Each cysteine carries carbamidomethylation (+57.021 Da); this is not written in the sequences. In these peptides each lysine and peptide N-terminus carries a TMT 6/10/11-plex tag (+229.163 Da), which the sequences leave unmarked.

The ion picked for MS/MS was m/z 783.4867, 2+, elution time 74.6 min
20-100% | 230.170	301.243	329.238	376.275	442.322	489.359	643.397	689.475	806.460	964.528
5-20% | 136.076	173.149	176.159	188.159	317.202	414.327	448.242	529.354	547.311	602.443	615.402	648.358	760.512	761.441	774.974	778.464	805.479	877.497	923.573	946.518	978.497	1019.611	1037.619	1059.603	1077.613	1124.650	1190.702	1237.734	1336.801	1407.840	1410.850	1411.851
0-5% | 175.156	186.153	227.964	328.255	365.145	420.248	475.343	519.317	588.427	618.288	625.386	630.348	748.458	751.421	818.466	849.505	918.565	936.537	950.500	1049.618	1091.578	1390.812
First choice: VLSNYASIIK
How sure: confident, 99%
Chemical formula: C67[13C]8H126N14[15N]2O19; Monoisotopic mass: 1564.9594 Da; Precursor mass error: -0.4 ppm; Cleavages seen: 9 of 9; Protein match: Isoleucine--tRNA ligase, cytoplasmic (IleRS, Q8MSW0); Protein's organism: Drosophila melanogaster; Order taken from the database: none
Peak identities: y1 (376.275) | y2 (489.359) | y3 (602.443) | y4 (689.475) | y5 (760.512) | y6 (923.573) | y7 (1037.619) | y7++ (519.317) | y8 (1124.650) | y9 (1237.734) | b1 (329.238) | b2 (442.322) | b3 (529.354) | b4 (643.397) | b5 (806.460) | b6 (877.497) | b7 (964.528) | b8 (1077.613) | b9 (1190.702) | y7-H2O (1019.611) | b4-H2O (625.386) | b7-H2O (946.518) | b8-H2O (1059.603) | a1 (301.243) | a2 (414.327) | a4 (615.402) | a5 (778.464) | a6 (849.505) | a7 (936.537) | a8 (1049.618) | precursor-NH3++ (774.974) | internal SNY (365.145) | imm. Y (136.076) | whole tag (230.170)

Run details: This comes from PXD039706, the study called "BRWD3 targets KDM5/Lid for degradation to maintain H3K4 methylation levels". The sample originates from Drosophila melanogaster. The sample: material: embryos; time: 18-24 h after egg laying; extract: anti-HA immunoprecipitation; mixed conditions: BRWD3-HA IP and Oregon-R control IP, 3 replicates each. Digest: trypsin. Mass spectrometer Orbitrap Fusion, fragmentation HCD.